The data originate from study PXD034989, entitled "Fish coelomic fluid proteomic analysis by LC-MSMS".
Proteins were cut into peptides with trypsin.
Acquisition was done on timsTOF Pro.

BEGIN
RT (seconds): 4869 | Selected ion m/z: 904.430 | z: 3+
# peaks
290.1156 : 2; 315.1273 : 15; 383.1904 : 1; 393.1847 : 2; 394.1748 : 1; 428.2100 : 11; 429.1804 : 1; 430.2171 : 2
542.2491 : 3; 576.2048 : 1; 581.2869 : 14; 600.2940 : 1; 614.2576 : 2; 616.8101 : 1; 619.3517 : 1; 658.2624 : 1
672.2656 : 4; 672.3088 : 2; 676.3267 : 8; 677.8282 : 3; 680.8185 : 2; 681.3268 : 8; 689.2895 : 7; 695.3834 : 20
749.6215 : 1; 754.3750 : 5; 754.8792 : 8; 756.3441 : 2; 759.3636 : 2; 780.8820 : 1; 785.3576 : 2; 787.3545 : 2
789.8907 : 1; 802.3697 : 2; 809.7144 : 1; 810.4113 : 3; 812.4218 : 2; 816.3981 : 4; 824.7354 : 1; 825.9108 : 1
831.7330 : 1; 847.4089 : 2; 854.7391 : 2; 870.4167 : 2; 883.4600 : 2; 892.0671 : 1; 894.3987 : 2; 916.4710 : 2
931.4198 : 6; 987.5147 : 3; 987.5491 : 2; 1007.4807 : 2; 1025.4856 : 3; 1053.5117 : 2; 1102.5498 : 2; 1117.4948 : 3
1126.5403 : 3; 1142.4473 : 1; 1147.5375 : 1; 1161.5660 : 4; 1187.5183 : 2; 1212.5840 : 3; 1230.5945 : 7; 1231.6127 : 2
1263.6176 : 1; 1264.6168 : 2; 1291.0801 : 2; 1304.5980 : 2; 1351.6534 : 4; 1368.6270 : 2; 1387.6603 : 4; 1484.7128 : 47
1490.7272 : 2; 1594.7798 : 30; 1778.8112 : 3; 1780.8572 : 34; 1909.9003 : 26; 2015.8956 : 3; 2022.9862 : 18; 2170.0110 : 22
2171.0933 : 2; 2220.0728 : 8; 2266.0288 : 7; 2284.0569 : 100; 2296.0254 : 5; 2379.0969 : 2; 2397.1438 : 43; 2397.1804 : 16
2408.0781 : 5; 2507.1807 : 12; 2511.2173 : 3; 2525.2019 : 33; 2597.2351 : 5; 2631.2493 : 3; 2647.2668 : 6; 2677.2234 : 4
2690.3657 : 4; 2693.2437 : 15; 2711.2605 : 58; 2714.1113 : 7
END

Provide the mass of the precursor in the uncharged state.
Computed: 2710.268 Da. Method: (m/z − 1.00728) × 3.

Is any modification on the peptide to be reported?
Yes, this peptide carries oxidation on M6.

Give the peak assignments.
695.38 (y5+); 810.41 (y6+); 1351.65 (y11+); 676.33 (y11++); 754.38 (y12++); 1594.78 (y13+); 1780.86 (y14+); 1909.90 (y15+); 2022.99 (y16+); 2170.01 (y17+); 2284.06 (y18+); 2397.14 (y19+); 2525.20 (y20+); 315.13 (b3+); 428.21 (b4+); 542.25 (b5+); 689.29 (b6+); 802.37 (b7+); 931.42 (b8+); 1117.49 (b9+); 680.82 (b11++); 1490.73 (y12-NH3+); 2220.07 (y18-CH4SO+); 2266.03 (y18-H2O+); 2507.18 (y20-H2O+); 672.27 (b6-NH3+); 672.31 (b11-NH3++); 2711.26 (p+); 430.22 (int(WSR)); 754.88 (y12++ M+1)

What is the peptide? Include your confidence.
DAQINM(ox)LEWSRPDLESDPYIFR, 99%

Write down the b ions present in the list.
b3, b4, b5, b6, b7, b8, b9 and b11.